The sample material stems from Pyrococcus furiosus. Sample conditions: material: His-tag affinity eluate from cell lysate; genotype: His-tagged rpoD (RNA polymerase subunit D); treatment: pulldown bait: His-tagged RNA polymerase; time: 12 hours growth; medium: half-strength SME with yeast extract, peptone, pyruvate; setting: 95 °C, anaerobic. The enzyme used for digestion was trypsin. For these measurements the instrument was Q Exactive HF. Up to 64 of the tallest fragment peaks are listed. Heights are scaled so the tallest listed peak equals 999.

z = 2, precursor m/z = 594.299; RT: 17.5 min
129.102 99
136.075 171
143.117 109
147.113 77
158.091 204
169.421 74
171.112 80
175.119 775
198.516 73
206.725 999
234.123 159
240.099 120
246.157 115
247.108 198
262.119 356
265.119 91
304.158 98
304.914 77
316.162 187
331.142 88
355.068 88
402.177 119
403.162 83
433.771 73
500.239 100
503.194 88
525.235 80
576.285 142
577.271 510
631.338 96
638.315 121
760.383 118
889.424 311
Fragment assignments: y1 175.119; y7 889.424; y1-NH3 158.091; y6 760.383; a2 143.117; y8-H2O++ 500.239; y2 304.158; y5 631.338; b2 171.112
Top candidate: VAQEEEVVER (confidence 99%)
Mods: none; Chemical formula: C49H82N14O20; Monoisotopic mass: 1186.5830 Da; Intensity explained: 31%; Bonds covered: 6 of 9; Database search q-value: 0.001; From protein: Phenylalanine--tRNA ligase alpha subunit (pheS, Q8U261); Protein positions: 171-180; Measured neutral mass: 1186.583 Da; Stretches of unproven order: V1-A2, E6-V8